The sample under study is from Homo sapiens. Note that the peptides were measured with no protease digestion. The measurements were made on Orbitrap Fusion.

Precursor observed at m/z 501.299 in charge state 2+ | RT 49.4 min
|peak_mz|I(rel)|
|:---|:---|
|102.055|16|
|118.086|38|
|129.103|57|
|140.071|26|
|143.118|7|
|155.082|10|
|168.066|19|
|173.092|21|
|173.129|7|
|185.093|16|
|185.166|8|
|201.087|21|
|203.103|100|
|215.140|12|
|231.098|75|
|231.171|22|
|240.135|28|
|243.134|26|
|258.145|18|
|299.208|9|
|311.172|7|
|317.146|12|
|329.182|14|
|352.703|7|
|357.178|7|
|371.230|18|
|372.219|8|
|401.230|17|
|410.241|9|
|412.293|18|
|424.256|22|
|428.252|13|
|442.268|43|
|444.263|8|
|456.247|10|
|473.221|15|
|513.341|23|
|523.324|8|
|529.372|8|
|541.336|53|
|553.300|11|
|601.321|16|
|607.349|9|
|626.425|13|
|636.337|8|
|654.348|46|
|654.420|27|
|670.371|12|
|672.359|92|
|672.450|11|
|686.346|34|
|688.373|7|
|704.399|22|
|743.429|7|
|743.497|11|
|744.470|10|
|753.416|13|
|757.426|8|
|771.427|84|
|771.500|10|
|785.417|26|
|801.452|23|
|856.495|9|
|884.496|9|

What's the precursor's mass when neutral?
Neutral mass: 1000.583 Da; formula: (m/z − 1.00728) × 2.

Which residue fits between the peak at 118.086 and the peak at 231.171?
Gap 113.085: leucine or isoleucine (L/I), residue mass 113.084.

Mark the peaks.
118.086 y1 +V | 231.171 y2 +I | 529.372 y5 +KAV | 771.500 y7 +LE | 231.098 b2 +TE | 473.221 b4 +LE | 601.321 b5 +K | 672.359 b6 +A | 771.427 b7 +V | 654.348 b6-18 | 753.416 b7-18 | 203.103 a2 | 743.429 a7 | 215.140 internal-EL-28 | 240.135 internal-EK-18 | 243.134 internal-EL | 258.145 internal-EK | 299.208 internal-KAV | 311.172 internal-EKA-18 | 329.182 internal-EKA | 371.230 internal-LEK | 412.293 internal-KAVI | 428.252 internal-EKAV | 442.268 internal-LEKA | 102.055 imm(E)

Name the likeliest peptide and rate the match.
{"TELEKAVIV": "99%"}

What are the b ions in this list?
b2, b4, b5, b6 and b7.

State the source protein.
Protein S100-A16 (S100A16, Q96FQ6), residues 6 to 14.

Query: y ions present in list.
y1, y2, y5 and y7.

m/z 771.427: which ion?
m/z 771.427 is labelled b7, which refers to the first 7 residues (TELEKAV), charge 1+.